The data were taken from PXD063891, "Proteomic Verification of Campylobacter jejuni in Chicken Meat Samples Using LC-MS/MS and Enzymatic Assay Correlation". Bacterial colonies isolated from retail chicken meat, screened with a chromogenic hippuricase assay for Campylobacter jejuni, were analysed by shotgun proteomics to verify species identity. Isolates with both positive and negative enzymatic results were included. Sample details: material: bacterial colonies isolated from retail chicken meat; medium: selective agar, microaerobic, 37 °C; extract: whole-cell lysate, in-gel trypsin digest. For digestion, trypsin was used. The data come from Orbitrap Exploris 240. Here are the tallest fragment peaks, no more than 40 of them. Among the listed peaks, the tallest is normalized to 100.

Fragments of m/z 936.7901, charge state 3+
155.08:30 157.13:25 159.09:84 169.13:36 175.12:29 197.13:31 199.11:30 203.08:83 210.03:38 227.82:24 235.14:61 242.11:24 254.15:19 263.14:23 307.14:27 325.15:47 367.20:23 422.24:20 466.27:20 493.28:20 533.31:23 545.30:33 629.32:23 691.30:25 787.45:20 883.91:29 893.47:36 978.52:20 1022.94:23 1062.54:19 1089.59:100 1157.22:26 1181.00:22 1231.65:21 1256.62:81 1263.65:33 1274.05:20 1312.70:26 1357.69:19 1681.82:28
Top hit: HSVLIDSVNGNEWTPLQNLSDDQAR
Certainty: outside chance
Competing matches: HSVLIDSVNGNEWTPLQNISDDQAR, outside chance
Mass alone cannot separate the I and L versions.
Observed mass: 2807.348 Da
Annotation for the leading candidate: imm W (159.09) | y1 (175.12) | y6 (691.30) | y11 (1256.62) | y12 (1357.69)
Another precursor seems to contribute: RIEQFLSQNTYTAEKFTGVPGSTVPVAETVAGFAK (4+), giving y4 (422.24) | y5 (493.28) | b6 (787.45) | y9 (893.47) | y11 (1089.59) | b14 (1681.82)